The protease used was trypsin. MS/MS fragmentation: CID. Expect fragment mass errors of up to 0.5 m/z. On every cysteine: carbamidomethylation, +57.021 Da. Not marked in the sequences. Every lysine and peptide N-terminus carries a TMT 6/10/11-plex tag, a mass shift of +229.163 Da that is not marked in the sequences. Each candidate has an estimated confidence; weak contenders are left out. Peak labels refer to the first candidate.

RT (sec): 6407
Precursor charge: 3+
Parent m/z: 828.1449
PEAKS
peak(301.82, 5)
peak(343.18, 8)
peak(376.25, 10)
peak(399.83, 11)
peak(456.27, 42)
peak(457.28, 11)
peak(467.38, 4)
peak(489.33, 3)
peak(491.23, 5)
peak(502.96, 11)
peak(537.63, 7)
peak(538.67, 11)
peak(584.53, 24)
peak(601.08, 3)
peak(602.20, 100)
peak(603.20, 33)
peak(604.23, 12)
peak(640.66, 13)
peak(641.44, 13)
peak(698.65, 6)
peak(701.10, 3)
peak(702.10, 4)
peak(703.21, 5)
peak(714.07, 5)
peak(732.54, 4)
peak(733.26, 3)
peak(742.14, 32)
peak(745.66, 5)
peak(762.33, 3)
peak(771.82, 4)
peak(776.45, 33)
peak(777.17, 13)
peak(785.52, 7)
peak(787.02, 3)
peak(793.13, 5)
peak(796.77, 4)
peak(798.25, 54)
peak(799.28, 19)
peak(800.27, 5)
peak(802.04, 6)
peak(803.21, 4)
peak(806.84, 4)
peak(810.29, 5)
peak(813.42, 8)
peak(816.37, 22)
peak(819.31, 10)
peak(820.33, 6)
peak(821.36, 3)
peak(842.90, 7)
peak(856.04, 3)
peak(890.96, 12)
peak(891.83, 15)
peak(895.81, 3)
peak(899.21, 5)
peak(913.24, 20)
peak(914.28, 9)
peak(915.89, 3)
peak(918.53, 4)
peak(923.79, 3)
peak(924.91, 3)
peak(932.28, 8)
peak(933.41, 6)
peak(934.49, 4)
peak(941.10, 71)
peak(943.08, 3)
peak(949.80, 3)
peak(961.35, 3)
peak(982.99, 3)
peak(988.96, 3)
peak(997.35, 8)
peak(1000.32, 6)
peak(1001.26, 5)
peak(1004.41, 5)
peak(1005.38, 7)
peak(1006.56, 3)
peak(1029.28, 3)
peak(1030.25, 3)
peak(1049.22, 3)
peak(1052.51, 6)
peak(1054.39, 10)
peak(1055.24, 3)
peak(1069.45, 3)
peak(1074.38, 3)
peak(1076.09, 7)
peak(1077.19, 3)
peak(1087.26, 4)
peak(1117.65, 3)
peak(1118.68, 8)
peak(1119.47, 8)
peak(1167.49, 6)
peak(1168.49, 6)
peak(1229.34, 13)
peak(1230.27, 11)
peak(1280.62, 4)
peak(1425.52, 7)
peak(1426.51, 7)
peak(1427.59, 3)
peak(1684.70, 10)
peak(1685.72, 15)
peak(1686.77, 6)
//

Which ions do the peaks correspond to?
376.25 is y1 | 602.20 is y3 | 798.25 is y5 | 399.83 is y5 2+ | 913.24 is y6 | 1000.32 is y7 | 343.18 is b1 | 456.27 is b2 | 1004.41 is b8 | 502.96 is b8 2+ | 1167.49 is b9 | 584.53 is b9 2+ | 1280.62 is b10 | 640.66 is b10 2+ | 742.14 is b12 2+ | 1684.70 is b14 | 842.90 is b14 2+ | 891.83 is b15 2+ | 941.10 is b16 2+ | 1054.39 is b18 2+ | 1069.45 is y8-H2O | 776.45 is b13-H2O 2+ | 932.28 is b16-H2O 2+ or b16-NH3 2+ | 457.28 is b2 M+1 | 603.20 is y3 M+1 | 799.28 is y5 M+1 | 914.28 is y6 M+1

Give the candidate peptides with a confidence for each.
ILPPGLLAYLDSSDPVPEK
P(correct): 99%

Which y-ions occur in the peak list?
y1, y3, y5, y6 and y7.

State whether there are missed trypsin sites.
No missed sites.

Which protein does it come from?
DnaJ heat shock protein family (Hsp40) member C13 (Dnajc13, D4AFX7), residues 655 to 673.

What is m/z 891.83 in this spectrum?
m/z 891.83 represents b15 2+, namely the first 15 residues (ILPPGLLAYLDSSDP), charge 2+.